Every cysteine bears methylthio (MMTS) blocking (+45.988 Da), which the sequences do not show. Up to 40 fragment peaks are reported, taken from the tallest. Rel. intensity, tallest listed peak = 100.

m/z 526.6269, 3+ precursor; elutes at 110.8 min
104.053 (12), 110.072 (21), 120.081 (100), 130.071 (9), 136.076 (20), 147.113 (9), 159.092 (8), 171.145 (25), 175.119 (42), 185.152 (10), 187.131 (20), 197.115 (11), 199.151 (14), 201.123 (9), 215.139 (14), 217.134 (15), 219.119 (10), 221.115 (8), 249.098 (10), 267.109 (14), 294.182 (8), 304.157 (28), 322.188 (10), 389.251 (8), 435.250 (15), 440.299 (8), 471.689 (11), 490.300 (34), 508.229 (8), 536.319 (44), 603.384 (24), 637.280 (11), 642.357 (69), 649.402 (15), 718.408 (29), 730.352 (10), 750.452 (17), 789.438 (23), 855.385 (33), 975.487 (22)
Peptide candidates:
1) RIAVSDFADITTLR (prob. 0.99)
Molecular formula: C69H116N20O22
Calculated monoisotopic mass: 1576.8573 Da
Mass error: +1.0 ppm
Intensity explained: 46%
Bonds covered: 7 of 13
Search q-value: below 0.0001
Protein match: Mimecan (OGN, Q9W6H0)
Organism: Gallus gallus
Precursor neutral mass: 1576.859 Da
Residues whose order the peaks leave open: R1-V4, S5-D6, F7-A8, T12-L13
Interpreted peaks:
imm F	120.081
y1	175.119
int(IT)	215.139
y3	389.251
b4	440.299
y4	490.300
y5	603.384
b6	642.357
y6	718.408
precursor^2+	789.438
b9	975.487

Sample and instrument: The origin of the sample is Gallus gallus. Sample conditions: strain: specific-pathogen-free White Leghorn; material: spleen; time: 4 days post-infection. Protease for the digest: trypsin. Analysis was carried out on Q Exactive.